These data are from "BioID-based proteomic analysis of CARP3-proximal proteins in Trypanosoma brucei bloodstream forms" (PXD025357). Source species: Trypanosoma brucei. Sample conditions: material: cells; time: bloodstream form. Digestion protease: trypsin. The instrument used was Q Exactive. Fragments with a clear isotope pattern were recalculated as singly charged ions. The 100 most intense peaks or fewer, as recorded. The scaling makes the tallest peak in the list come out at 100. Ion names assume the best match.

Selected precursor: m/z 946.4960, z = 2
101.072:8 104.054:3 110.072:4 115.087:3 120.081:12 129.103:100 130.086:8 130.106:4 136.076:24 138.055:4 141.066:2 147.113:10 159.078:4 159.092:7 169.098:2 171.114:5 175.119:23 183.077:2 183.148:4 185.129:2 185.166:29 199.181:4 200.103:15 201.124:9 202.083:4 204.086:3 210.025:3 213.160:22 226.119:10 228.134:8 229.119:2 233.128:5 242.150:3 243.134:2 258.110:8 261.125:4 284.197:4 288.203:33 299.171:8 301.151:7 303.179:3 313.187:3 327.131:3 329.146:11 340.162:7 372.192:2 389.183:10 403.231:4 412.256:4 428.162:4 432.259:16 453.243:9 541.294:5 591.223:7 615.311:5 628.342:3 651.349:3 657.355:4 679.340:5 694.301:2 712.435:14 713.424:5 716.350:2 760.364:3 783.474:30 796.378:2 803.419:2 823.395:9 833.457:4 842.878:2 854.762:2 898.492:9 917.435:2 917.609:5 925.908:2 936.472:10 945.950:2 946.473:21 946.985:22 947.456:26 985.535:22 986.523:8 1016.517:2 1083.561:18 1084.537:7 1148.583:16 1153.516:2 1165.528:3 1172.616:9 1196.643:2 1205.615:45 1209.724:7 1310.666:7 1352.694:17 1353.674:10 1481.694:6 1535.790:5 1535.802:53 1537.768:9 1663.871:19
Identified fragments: y1 +R 175.12; y4 +GTV 432.26; y7 +FED 823.40; y8 +I 936.47; y9 +F 1083.56; y10 +I 1196.64; y11 +N 1310.67; y13 +PQ 1535.79; y14 +K 1663.87; b2 +DI 229.12; b6-17 679.34; a2 201.12; immonium Q 101.07; immonium F 120.08
Candidates: {"DIKPQNIFIFEDGTVR": 0.99}
Modifications: none | Calculated monoisotopic mass: 1890.9840 Da | From protein: non-specific serine/threonine protein kinase (25N14.205, Q586J4) | Species: Trypanosoma brucei | Neutral mass: 1890.977 Da